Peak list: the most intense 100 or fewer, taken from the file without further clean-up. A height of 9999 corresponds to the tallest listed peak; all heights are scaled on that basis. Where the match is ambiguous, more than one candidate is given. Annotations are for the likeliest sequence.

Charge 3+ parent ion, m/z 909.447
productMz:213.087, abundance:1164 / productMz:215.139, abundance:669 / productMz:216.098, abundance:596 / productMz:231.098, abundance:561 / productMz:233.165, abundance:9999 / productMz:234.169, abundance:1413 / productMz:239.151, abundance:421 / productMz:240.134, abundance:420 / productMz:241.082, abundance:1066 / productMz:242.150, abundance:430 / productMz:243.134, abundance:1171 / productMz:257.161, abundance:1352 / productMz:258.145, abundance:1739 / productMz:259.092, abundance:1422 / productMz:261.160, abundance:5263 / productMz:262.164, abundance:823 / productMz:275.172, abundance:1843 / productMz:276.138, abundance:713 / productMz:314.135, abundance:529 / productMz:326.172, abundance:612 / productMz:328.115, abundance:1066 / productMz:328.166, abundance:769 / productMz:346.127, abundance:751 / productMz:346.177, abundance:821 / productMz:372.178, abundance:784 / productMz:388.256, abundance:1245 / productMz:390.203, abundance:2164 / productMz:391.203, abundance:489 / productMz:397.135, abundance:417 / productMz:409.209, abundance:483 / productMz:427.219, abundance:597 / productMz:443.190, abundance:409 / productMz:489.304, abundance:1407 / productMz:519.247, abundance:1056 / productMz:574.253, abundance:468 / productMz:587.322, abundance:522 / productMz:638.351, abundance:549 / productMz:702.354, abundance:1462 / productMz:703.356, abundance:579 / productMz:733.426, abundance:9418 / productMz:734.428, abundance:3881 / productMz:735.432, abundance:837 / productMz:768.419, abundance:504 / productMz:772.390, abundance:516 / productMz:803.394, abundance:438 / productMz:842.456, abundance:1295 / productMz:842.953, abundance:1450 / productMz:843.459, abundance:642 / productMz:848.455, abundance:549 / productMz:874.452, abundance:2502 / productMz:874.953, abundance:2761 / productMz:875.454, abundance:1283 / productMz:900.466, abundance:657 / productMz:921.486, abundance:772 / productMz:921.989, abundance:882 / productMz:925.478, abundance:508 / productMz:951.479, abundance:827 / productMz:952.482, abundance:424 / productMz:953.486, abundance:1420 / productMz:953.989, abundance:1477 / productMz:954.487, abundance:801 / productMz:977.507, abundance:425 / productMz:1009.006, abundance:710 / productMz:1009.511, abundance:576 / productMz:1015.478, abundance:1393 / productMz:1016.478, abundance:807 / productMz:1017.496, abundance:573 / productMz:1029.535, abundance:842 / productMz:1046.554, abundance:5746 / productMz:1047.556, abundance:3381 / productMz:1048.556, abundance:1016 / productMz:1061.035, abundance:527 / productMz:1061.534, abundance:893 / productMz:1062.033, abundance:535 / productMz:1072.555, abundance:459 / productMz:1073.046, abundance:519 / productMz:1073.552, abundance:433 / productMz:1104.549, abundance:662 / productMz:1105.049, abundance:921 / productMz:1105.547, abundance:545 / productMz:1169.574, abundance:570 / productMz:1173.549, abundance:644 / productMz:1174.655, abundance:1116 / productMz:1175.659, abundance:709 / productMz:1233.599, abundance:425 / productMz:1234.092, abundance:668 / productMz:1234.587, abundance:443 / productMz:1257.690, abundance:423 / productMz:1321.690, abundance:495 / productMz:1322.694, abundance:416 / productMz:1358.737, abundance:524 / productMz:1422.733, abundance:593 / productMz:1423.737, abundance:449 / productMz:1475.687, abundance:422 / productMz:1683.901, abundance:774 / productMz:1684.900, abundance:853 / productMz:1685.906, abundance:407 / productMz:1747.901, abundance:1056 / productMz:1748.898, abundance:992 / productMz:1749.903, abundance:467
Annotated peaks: 275.172 [y2 +QK]; 388.256 [y3 +I]; 489.304 [y4 +T]; 733.426 [y6 +PF]; 848.455 [y7 +D]; 1046.554 [y9 +PT]; 1174.655 [y10 +K]; 1321.690 [y11 +M[Oxidation]]; 1422.733 [y12 +T]; 768.419 [y13++ +L]; 1747.901 [y15 +PD]; 874.452 [y15++]; 953.486 [y17++ +GT]; 1061.035 [y19++ +SQ]; 1104.549 [y20++ +S]; 1233.599 [y22++ +EE]; 261.160 [b2 +FL]; 390.203 [b3 +E]; 519.247 [b4 +E]; 257.161 [y2-H2O]; 258.145 [y2-NH3]; 1029.535 [y9-NH3]; 1257.690 [y11-CH4SO]; 1358.737 [y12-CH4SO]; 1683.901 [y15-CH4SO]; 842.456 [y15-CH4SO++]; 921.486 [y17-CH4SO++]; 1009.006 [y18-NH3++]; 1072.555 [y20-CH4SO++]; 233.165 [a2]; 213.087 [internal PD]; 215.139 [internal LT]; 216.098 [internal SQ]; 231.098 [internal EE-CO]; 241.082 [internal EE-H2O]; 242.150 [internal IQ]; 243.134 [internal LE]; 259.092 [internal EE]; 276.138 [internal M[Oxidation]K]; 314.135 [internal TPD]; 326.172 [internal PDL]; 328.115 [internal EES-H2O]; 328.166 [internal PFT-H2O]; 346.127 [internal EES]; 346.177 [internal PFT]; 372.178 [internal LEE]; 427.219 [internal TPDL]; 574.253 [internal PDLTM[Oxidation]]; 587.322 [internal PFTIQ]; 702.354 [internal PDLTM[Oxidation]K]; 234.169 [a2 iso1]; 262.164 [b2 iso1]; 391.203 [b3 iso1]; 703.356 [internal PDLTM[Oxidation]K iso1]; 734.428 [y6 iso1]; 735.432 [y6 iso2]; 842.953 [y15-CH4SO++ iso1]; 843.459 [y15-CH4SO++ iso2]; 874.953 [y15++ iso1]; 875.454 [y15++ iso2]; 921.989 [y17-CH4SO++ iso1]; 953.989 [y17++ iso1]; 954.487 [y17++ iso2]; 1009.511 [y18-NH3++ iso1]; 1047.556 [y9 iso1]; 1048.556 [y9 iso2]; 1061.534 [y19++ iso1]; 1062.033 [y19++ iso2]; 1105.049 [y20++ iso1]; 1105.547 [y20++ iso2]; 1175.659 [y10 iso1]; 1234.092 [y22++ iso1]; 1234.587 [y22++ iso2]; 1322.694 [y11 iso1]; 1423.737 [y12 iso1]; 1684.900 [y15-CH4SO iso1]; 1685.906 [y15-CH4SO iso2]; 1748.898 [y15 iso1]; 1749.903 [y15 iso2]
Sequence: FLEESSQGTPDLTM[Oxidation]KPTDPFTIQK
Estimated confidence: very high, 99%
PTMs: oxidation on M14; Molecular formula: C120H188N28O42S; Share of listed intensity explained: 90%; From protein: Juvenile hormone-binding protein-like (LOC113509632, A0A6J1W7P3); Precursor neutral mass: 2725.319 Da; Residues whose order the peaks leave open: F1-L2, S6-Q7, G8-T9, P10-D11, P16-T17, P19-F20, Q23-K24

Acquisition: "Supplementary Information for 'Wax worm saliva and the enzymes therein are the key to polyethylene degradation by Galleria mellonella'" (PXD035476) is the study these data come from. Derived from Galleria mellonella. Recorded for this sample: material: saliva; time: larva; medium: beeswax. The protein sample was treated with trypsin for digestion. Which instrument? Q Exactive HF.